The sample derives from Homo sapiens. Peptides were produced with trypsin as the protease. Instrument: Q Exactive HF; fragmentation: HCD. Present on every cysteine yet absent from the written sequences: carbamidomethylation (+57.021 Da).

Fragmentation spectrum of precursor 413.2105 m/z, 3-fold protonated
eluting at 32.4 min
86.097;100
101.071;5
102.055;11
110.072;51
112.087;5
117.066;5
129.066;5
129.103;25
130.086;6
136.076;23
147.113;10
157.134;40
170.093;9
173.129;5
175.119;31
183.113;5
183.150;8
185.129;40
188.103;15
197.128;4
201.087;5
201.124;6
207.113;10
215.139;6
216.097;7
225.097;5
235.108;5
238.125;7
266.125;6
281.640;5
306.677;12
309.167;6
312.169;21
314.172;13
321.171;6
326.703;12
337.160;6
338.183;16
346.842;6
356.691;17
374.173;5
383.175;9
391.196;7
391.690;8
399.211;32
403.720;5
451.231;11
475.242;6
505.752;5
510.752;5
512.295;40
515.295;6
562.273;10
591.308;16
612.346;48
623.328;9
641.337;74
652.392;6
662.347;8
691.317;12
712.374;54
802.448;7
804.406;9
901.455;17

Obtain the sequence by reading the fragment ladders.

Taking the precursor at m/z 413.2105 with its charge of 3+, we get a neutral mass of 1236.610 Da.

Reading the y ions from the C-terminus, with water plus a proton (19.018) as the start:
y1 175.119: +156.101 = R
y2 338.183: +163.064 = Y
y3 475.242: +137.059 = H
y4 562.273: +87.031 = S
y5 691.317: +129.044 = E
y6 804.406: +113.089 = L/I
y7 901.455: +97.049 = P
What is left from the last y ion to MH+: 336.16 = a stretch that the mass alone does not identify

b ladder, read from the N-terminal end, beginning with a proton (1.007):
b(n) 129.066: +128.059 = possibly Q, or A + G
b(n) 337.160: +208.094 = possibly A + H

Combined: (128.059 Da)(208.094 Da)PLESHYR. These steps give only the mass of each gap. L = Leu or Ile.

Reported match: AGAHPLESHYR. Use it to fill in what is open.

AG accounts for the 128.059 gap (calc. 128.059).
AH accounts for the 208.094 gap (calc. 208.096).
Total: 1236.600 Da calculated, 1236.610 Da from the precursor.

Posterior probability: 99%
Fragment assignments:
175.119	y1
338.183	y2
475.242	y3
238.125	y3++
562.273	y4
281.640	y4++
691.317	y5
804.406	y6
901.455	y7
451.231	y7++
346.842	y8+++
129.066	b2
337.160	b4
510.752	y8-H2O++
101.071	a2
309.167	a4
266.125	GAH internal
86.097	immonium L/I
102.055	immonium E
110.072	immonium H
112.087	immonium R-NH3
136.076	immonium Y